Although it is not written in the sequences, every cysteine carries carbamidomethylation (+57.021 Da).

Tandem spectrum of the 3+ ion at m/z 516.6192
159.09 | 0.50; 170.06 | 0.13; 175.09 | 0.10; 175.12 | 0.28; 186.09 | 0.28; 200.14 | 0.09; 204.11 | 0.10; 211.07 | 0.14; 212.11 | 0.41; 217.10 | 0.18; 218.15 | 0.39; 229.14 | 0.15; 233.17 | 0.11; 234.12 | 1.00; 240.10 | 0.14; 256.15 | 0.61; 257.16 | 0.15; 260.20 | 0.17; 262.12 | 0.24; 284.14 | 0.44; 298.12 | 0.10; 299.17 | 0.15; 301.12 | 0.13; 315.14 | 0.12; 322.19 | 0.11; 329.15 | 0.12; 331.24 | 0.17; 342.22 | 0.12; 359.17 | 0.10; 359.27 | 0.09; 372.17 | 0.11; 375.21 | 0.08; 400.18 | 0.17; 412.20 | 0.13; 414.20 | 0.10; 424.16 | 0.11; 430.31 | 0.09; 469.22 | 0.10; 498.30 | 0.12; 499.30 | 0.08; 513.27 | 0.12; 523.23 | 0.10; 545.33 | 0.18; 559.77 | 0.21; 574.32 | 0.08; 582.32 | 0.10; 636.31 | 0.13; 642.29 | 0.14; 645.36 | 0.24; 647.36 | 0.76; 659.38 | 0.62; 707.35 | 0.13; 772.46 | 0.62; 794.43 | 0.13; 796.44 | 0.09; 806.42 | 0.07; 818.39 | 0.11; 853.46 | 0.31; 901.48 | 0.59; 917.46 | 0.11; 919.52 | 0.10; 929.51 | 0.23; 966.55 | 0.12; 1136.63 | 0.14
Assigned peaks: 159.09 = imm. W | 200.14 = y2-H2O | 218.15 = y2 | 256.15 = a2 | 284.14 = b2 | 299.17 = internal QGL | 329.15 = internal NDV | 331.24 = y3 | 372.17 = internal WQG | 412.20 = b3 | 424.16 = internal GHND | 430.31 = y4 | 469.22 = b4 | 545.33 = y5 | 559.77 = b10++ | 659.38 = y6 | 796.44 = y7 | 853.46 = y8 | 966.55 = y9
Likeliest peptide: PWQGLIGHNDVLAK, 0.99
PTMs: none | Protein: Transferrin (692564, O97158) | Taxon: Bombyx mori | Residues the ladder does not order: P1-W2, A13-K14

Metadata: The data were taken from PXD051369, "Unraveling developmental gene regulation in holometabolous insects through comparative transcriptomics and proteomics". This sample is of Bombyx mori origin. Sample conditions: material: whole animal; time: egg, freshly laid (white); stage: egg. Peptides were produced with trypsin as the protease. Instrument used: Orbitrap Exploris 480. Fragmentation used: HCD.